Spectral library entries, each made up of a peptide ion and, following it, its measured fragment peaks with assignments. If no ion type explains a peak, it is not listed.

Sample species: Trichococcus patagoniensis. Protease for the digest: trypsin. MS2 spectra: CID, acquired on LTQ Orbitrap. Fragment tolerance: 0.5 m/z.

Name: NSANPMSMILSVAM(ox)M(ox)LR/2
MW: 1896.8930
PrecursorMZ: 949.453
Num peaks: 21
582.32 13 y4
598.02 4 b6-NH3
653.22 56 y5
654.29 5 y5 isotope
752.31 11 y6
816.28 4 b8-NH3
839.39 100 y7
840.34 17 y7 isotope
1042.38 14 b10-NH3
1043.34 5 b10-NH3 isotope
1059.24 22 b10
1065.36 27 y9
1129.29 5 b11-NH3
1146.42 7 b11
1245.27 15 b12
1283.52 7 y11
1284.42 5 y11 isotope
1316.31 17 b13
1445.32 8 b14-H2O
1511.45 61 y13
1705.45 6 b16-H2O
Estimated probability: 99%

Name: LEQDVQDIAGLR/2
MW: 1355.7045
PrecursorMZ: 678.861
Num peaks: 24
242.91 8 b2
345.30 30 y3
371.04 7 b3
416.27 49 y4
467.92 6 b4-H2O
486.09 13 b4
529.35 18 y5
548.83 41 y10-H2O^2+
557.13 16 a5
557.77 85 y10^2+
567.04 7 b5-H2O
568.17 7 b5-NH3
584.97 49 b5
622.29 7 y11^2+
644.53 47 y6
695.30 7 b6-H2O
772.46 100 y7
828.26 15 b7
871.38 27 y8
986.43 42 y9
1012.23 37 b9
1097.52 10 y10-NH3
1114.69 22 y10
1182.38 57 b11
Estimated probability: 99%

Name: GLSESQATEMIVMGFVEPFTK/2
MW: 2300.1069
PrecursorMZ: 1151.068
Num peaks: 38
492.14 23 y4
621.28 16 y5
673.24 10 b7
720.11 20 y6
721.09 4 y6 isotope
756.22 3 b8-H2O
773.97 5 b8
867.32 11 y7
868.42 3 y7 isotope
885.06 5 b9-H2O
903.39 11 b9
914.46 5 y16^2+
924.34 53 y8
925.46 5 y8 isotope
1034.13 14 b10
1055.28 48 y9
1056.19 9 y9 isotope
1129.35 24 b11-H2O
1154.35 4 y10
1246.13 33 b12
1267.39 17 y11
1268.38 4 y11 isotope
1359.34 32 b13-H2O
1377.26 37 b13
1398.41 29 y12
1399.54 7 y12 isotope
1416.53 8 b14-H2O
1581.30 22 b15
1582.41 3 b15 isotope
1628.46 16 y14
1629.40 4 y14 isotope
1662.32 14 b16-H2O
1680.30 44 b16
1699.53 16 y15
1700.69 3 y15 isotope
1809.37 100 b17
1810.72 12 y16-NH3
1827.48 5 y16
Estimated probability: 99%